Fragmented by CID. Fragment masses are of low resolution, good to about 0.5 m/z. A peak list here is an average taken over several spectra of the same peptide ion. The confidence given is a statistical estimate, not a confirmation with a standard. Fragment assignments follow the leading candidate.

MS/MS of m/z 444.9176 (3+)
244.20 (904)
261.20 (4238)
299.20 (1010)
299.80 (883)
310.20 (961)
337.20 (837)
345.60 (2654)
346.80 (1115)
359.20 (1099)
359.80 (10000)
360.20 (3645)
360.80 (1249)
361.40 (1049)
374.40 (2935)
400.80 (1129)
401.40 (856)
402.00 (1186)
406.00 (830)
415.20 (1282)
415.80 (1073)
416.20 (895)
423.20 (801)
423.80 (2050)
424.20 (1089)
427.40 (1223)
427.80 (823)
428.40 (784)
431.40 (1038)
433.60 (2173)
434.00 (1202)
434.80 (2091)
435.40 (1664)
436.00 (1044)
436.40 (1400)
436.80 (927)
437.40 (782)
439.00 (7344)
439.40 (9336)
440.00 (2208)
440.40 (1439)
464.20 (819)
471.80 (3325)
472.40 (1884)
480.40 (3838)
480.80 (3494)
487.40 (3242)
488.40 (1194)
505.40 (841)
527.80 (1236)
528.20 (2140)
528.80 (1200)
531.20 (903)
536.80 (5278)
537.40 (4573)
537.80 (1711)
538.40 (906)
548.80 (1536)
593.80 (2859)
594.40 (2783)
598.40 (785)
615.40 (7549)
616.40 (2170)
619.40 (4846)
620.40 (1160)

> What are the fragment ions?
261.20  y2 +NK
374.40  y3 +L
487.40  y4 +I
615.40  y5 +Q
471.80  y9²⁺
505.40  b6
619.40  b7 +N
310.20  b7²⁺
359.80  b8²⁺ +V
423.80  b9²⁺ +Q
480.40  b10²⁺ +I
536.80  b11²⁺ +L
439.00  precursor-H2O³⁺
488.40  y4 iso1
616.40  y5 iso1
620.40  b7 iso1

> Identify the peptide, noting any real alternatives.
{"HVPGGGNVQILNK": "very high"}